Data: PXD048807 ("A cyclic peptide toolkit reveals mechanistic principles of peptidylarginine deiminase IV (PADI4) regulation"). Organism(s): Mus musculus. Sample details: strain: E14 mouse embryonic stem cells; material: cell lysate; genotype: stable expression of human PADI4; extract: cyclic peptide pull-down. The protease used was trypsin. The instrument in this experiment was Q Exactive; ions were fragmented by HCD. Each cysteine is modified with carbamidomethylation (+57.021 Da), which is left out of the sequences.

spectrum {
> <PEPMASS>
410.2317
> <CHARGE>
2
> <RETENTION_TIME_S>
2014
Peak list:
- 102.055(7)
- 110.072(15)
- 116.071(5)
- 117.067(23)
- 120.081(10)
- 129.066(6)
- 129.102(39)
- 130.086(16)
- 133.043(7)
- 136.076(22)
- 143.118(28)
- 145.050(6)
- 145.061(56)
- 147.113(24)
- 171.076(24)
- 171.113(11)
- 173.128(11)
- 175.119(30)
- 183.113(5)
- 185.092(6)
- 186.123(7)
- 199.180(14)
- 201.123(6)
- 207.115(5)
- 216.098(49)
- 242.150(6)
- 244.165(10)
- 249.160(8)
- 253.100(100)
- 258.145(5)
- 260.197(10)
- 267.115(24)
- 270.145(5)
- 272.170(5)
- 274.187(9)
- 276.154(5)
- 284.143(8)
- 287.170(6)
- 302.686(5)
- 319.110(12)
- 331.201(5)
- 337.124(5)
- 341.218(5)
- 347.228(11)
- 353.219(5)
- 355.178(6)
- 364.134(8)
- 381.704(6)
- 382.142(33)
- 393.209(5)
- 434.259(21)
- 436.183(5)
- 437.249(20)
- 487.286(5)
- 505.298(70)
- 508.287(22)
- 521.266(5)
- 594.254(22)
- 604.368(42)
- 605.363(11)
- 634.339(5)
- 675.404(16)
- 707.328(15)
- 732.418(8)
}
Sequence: SGAVASSLK, probability 0.99
Formula: C34H62N10O13; Precursor error: -1.1 ppm; Intensity explained: 40%; Bond coverage: 8 of 8; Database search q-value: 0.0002; From protein: Tetratricopeptide repeat protein 27 (Ttc27, Q8CD92); Location: 687-695; Measured neutral mass: 818.449 Da
Annotated peaks: 117.067: a2 | 129.102: y1-H2O | 130.086: y1-NH3 | 145.061: b2 | 147.113: y1 | 216.098: b3 | 242.150: internal AVA | 258.145: internal VAS | 260.197: y2 | 302.686: y6(2+) | 347.228: y3 | 434.259: y4 | 487.286: y5-H2O | 505.298: y5 | 604.368: y6 | 675.404: y7 | 732.418: y8